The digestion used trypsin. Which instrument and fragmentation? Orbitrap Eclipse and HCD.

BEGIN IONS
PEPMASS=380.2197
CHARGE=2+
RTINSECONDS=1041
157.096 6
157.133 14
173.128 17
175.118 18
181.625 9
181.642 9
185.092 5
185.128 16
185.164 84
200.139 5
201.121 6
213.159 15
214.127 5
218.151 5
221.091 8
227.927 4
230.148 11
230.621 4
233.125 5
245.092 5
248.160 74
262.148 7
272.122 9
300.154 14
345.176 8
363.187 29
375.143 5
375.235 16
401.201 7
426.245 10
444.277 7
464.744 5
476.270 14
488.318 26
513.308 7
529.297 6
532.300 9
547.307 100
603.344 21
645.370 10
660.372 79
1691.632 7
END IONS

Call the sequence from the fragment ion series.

Precursor record: m/z 380.2197 | charge 2+ | neutral mass 758.425 Da.

The y ladder begins at 19.018 (water plus a proton) and is read from the C-terminus:
y1 175.118: +156.100 = R
y2 262.148: +87.030 = S
y3 375.235: +113.087 = L/I
y4 488.318: +113.083 = L/I
y5 603.344: +115.026 = D
y6 660.372: +57.028 = G
End of the y ladder to MH+: 99.06 = V

Reading from the N-terminal end, the b series starts at a proton (1.007):
b(n) 157.096: +156.089 = a gap that may be R, or G + V (this step gives no order)
b(n) 272.122: +115.026 = D

Peptide: VGDLISR | calculated mass: 758.429 Da. Telling L from I takes more than these masses.

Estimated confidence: 0.99
Ions assigned:
mz,ion
157.096,b2
175.118,y1
262.148,y2
272.122,b3
375.235,y3
488.318,y4
603.344,y5
660.372,y6